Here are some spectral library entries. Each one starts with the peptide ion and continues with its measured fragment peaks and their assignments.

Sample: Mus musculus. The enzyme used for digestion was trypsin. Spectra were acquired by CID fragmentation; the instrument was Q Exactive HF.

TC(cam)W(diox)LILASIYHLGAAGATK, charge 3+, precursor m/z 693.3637
304.166(0.13)
379.105(0.12) <C(cam)W(diox) internal>
389.141(0.16)
427.107(0.13)
445.243(0.28) <W(diox)LI internal>
480.155(0.43) <b3>
492.205(0.15)
495.262(0.11)
518.293(0.19) <y6>
519.319(0.11)
551.307(0.21) <y11++>
565.245(0.15) <a4>
575.226(0.12) <b4-H2O>
575.317(0.45) <y7>
593.238(0.42) <b4>
630.340(0.26) <y13++>
650.332(0.13)
660.383(0.15)
686.384(0.21)
686.882(0.65) <y14++>
687.390(1.00)
750.428(0.12)
763.406(0.12)
789.394(0.12)
799.966(0.27) <y16++>
825.457(0.55) <y9>
912.535(0.12)
988.529(0.24) <y10>
1012.535(0.14)
1101.611(0.15) <y11>
1188.636(0.51) <y12>
1259.674(0.46) <y13>
1368.717(0.13)
1384.817(0.10)
1385.783(0.33)
1485.845(0.79) <y15>
1655.938(0.10)
1707.872(0.10)
1817.004(0.46) <y17>
2078.077(0.42) <p>
Confidence: probable

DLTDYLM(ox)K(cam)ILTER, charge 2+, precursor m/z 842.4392
304.164(0.01) <y2>
312.153(0.01) <b3-H2O>
405.210(0.04) <y3>
445.194(0.04) <b4>
518.294(0.06) <y4>
580.265(0.03) <a5>
590.247(0.02) <b5-H2O>
608.258(0.04) <b5>
631.378(0.06) <y5>
721.342(0.03) <b6>
816.495(0.04) <y6>
833.429(0.04) <p-H2O++>
899.534(0.04) <y7-CH4SO>
963.530(0.04) <y7>
1012.616(0.02) <y8-CH4SO>
1076.616(0.03) <y8>
1166.575(0.01) <b9>
1175.680(0.01) <y9-CH4SO>
1239.676(0.05) <y9>
1290.715(0.02) <y10-CH4SO>
1354.709(0.05) <y10>
1391.749(0.04) <y11-CH4SO>
1455.751(0.11) <y11>
1568.829(0.02) <y12>
1601.848(0.01)
1619.866(0.21)
1638.844(0.03)
1683.864(1.00) <p>
1684.918(0.02)
Confidence: probable